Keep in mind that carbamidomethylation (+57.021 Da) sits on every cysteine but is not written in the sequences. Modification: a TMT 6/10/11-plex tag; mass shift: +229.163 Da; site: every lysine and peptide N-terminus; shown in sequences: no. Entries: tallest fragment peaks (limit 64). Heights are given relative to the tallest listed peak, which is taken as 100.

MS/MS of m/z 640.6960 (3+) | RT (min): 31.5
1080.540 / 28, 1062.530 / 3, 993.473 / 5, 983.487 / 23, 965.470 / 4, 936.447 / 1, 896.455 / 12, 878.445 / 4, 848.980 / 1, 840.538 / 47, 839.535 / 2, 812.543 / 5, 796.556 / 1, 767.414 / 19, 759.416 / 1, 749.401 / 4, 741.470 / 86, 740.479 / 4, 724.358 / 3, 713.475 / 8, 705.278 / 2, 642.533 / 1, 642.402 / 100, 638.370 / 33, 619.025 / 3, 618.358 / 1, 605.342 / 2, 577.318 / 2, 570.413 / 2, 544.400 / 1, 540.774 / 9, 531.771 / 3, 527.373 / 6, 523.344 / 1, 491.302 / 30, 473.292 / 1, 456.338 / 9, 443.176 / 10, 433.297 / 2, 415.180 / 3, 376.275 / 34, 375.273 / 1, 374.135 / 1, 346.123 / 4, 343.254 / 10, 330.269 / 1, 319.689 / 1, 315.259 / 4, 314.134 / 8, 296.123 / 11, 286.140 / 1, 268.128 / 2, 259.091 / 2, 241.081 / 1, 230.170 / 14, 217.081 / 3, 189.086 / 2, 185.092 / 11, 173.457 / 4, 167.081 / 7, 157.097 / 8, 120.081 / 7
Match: IIADVVPSEEFDK (0.99)
Modified residues: only the fixed ones
Calculated monoisotopic mass: 1919.0657 Da
Precursor mass error: +0.2 ppm
Fragment assignments:
1080.540 / 28 [y7], 1062.530 / 3 [y7-H2O], 993.473 / 5 [unassigned], 983.487 / 23 [y6], 965.470 / 4 [y6-H2O], 936.447 / 1 [unassigned], 896.455 / 12 [y5], 878.445 / 4 [y5-H2O], 848.980 / 1 [unassigned], 840.538 / 47 [b6], 839.535 / 2 [unassigned], 812.543 / 5 [a6], 796.556 / 1 [unassigned], 767.414 / 19 [y4], 759.416 / 1 [unassigned], 749.401 / 4 [y4-H2O], 741.470 / 86 [b5], 740.479 / 4 [unassigned], 724.358 / 3 [y11-NH3^2], 713.475 / 8 [a5], 705.278 / 2 [unassigned], 642.533 / 1 [unassigned], 642.402 / 100 [b4], 638.370 / 33 [y3], 619.025 / 3 [unassigned], 618.358 / 1 [unassigned], 605.342 / 2 [unassigned], 577.318 / 2 [unassigned], 570.413 / 2 [unassigned], 544.400 / 1 [unassigned], 540.774 / 9 [y7^2], 531.771 / 3 [y7-H2O^2], 527.373 / 6 [b3], 523.344 / 1 [unassigned], 491.302 / 30 [y2], 473.292 / 1 [y2-H2O], 456.338 / 9 [b2], 443.176 / 10 [PSEE internal], 433.297 / 2 [unassigned], 415.180 / 3 [unassigned], 376.275 / 34 [y1], 375.273 / 1 [unassigned], 374.135 / 1 [unassigned], 346.123 / 4 [SEE internal], 343.254 / 10 [b1], 330.269 / 1 [unassigned], 319.689 / 1 [y3^2], 315.259 / 4 [a1], 314.134 / 8 [PSE internal], 296.123 / 11 [PSE-H2O internal], 286.140 / 1 [ADV internal], 268.128 / 2 [unassigned], 259.091 / 2 [EE internal], 241.081 / 1 [EE-H2O internal], 230.170 / 14 [whole tag], 217.081 / 3 [SE internal], 189.086 / 2 [SE-CO internal], 185.092 / 11 [PS internal], 173.457 / 4 [unassigned], 167.081 / 7 [PS-H2O internal], 157.097 / 8 [PS-CO internal], 120.081 / 7 [Imm-F]

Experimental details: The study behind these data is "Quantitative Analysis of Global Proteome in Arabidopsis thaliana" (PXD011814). The sample comes from Arabidopsis thaliana. Protease for the digest: trypsin. Instrument and fragmentation method: Q Exactive, HCD.